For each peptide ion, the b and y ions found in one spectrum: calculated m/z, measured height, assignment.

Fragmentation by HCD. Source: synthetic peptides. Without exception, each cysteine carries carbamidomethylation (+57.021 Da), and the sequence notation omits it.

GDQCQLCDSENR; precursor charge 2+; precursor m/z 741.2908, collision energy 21
173.056   40 [b2],
175.119   80 [y1],
289.162   190 [y2],
301.114   140 [b3],
418.204   110 [y3],
461.145   250 [b4],
505.237   250 [y4],
589.203   210 [b5],
591.237   190 [y9++],
620.263   390 [y5],
655.267   430 [y10++],
702.288   490 [b6],
712.780   40 [y11++],
780.294   999 [y6],
862.318   190 [b7],
893.378   609 [y7],
977.345   120 [b8],
1021.437   350 [y8],
1064.377   50 [b9],
1181.467   270 [y9],
1193.420   80 [b10],
1307.463   40 [b11]

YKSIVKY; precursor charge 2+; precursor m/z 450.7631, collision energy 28
182.081   350 [y1],
292.166   360 [b2],
310.176   470 [y2],
360.226   40 [b6++],
369.231   300 [y6++],
379.198   70 [b3],
409.245   200 [y3],
492.282   70 [b4],
522.329   70 [y4],
591.350   230 [b5],
609.361   999 [y5],
719.445   110 [b6],
737.456   300 [y6]

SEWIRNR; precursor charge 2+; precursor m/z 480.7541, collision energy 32
175.119   300 [y1],
217.082   350 [b2],
289.162   150 [y2],
372.717   999 [y5++],
403.161   200 [b3],
437.238   100 [y6++],
445.263   50 [y3],
558.347   50 [y4],
672.346   100 [b5],
744.426   100 [y5],
786.389   150 [b6]

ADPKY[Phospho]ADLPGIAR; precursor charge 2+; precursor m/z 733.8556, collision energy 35
175.119   100 [y1],
187.071   20 [b2],
246.156   50 [y2],
359.240   10 [y3],
416.262   40 [y4],
513.314   410 [y5],
592.297   300 [y10++],
626.398   460 [y6],
640.824   999 [y11++],
655.249   160 [b5],
741.425   110 [y7],
812.462   210 [y8],
1055.492   400 [y9],
1183.587   60 [y10],
1280.640   20 [y11]